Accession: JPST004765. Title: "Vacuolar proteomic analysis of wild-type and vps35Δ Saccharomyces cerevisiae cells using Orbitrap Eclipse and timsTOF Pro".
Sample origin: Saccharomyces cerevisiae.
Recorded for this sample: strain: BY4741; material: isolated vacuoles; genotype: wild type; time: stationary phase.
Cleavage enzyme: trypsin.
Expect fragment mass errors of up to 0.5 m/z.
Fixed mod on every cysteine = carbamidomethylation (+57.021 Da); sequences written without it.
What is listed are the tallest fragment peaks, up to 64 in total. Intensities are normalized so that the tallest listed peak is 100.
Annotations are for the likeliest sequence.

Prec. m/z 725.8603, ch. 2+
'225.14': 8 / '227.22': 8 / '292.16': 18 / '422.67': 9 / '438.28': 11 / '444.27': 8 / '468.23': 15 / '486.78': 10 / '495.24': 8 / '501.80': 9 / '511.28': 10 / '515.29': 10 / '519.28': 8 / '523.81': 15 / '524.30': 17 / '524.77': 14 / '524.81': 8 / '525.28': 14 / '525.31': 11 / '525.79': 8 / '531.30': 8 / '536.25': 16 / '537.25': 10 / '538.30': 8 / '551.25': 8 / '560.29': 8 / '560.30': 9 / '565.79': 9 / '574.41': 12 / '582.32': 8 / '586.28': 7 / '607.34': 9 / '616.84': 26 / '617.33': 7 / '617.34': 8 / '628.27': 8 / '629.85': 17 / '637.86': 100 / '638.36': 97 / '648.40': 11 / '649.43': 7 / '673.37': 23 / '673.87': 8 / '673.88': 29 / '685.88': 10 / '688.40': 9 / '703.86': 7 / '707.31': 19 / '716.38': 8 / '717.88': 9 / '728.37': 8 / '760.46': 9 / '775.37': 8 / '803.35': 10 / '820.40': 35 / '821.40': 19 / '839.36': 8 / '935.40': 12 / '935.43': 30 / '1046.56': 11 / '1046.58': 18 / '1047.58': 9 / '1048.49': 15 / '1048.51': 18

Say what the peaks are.
227.22 → b2
292.16 → y3
519.28 → y5
574.41 → b5
637.86 → b12²⁺
673.37 → y7-H2O or b13²⁺
760.46 → b7
1046.58 → b10
1047.58 → b10+i

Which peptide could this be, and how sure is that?
IIIPHDADGNIDAS - very strong